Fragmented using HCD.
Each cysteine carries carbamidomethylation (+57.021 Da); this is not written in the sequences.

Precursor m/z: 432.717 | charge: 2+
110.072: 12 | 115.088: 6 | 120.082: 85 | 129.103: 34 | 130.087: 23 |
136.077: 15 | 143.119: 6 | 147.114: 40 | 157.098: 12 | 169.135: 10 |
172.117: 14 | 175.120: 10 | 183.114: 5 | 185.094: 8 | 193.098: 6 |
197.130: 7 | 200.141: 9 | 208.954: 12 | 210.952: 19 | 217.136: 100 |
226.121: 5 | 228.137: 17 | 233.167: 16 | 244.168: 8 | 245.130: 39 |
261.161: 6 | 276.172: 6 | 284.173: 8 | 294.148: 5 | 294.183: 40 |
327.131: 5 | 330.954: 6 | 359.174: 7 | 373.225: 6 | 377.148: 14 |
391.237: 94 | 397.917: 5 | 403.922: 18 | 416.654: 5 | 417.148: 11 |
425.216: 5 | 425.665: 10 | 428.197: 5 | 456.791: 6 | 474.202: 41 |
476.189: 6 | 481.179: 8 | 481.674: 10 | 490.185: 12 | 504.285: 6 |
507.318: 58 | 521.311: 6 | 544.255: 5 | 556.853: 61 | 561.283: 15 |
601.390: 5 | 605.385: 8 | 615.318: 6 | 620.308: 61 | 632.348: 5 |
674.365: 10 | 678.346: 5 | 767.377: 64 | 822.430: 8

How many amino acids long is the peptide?
The peptide has 8 residues.

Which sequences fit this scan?
PFGGDPFK, probability 0.99

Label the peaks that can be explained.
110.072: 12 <?> | 115.088: 6 <?> | 120.082: 85 <imm. F> | 129.103: 34 <y1-H2O> | 130.087: 23 <y1-NH3> |
136.077: 15 <?> | 143.119: 6 <?> | 147.114: 40 <y1> | 157.098: 12 <?> | 169.135: 10 <?> |
172.117: 14 <?> | 175.120: 10 <?> | 183.114: 5 <?> | 185.094: 8 <?> | 193.098: 6 <?> |
197.130: 7 <?> | 200.141: 9 <?> | 208.954: 12 <?> | 210.952: 19 <?> | 217.136: 100 <a2> |
226.121: 5 <?> | 228.137: 17 <?> | 233.167: 16 <?> | 244.168: 8 <?> | 245.130: 39 <b2> |
261.161: 6 <?> | 276.172: 6 <y2-H2O> | 284.173: 8 <?> | 294.148: 5 <?> | 294.183: 40 <y2> |
327.131: 5 <internal-GGDP> | 330.954: 6 <?> | 359.174: 7 <b4> | 373.225: 6 <y3-H2O> | 377.148: 14 <internal-FGGD> |
391.237: 94 <y3> | 397.917: 5 <?> | 403.922: 18 <?> | 416.654: 5 <?> | 417.148: 11 <?> |
425.216: 5 <?> | 425.665: 10 <?> | 428.197: 5 <?> | 456.791: 6 <?> | 474.202: 41 <b5> |
476.189: 6 <?> | 481.179: 8 <?> | 481.674: 10 <?> | 490.185: 12 <?> | 504.285: 6 <?> |
507.318: 58 <?> | 521.311: 6 <?> | 544.255: 5 <?> | 556.853: 61 <?> | 561.283: 15 <?> |
601.390: 5 <?> | 605.385: 8 <?> | 615.318: 6 <?> | 620.308: 61 <y6> | 632.348: 5 <?> |
674.365: 10 <?> | 678.346: 5 <?> | 767.377: 64 <y7> | 822.430: 8 <?>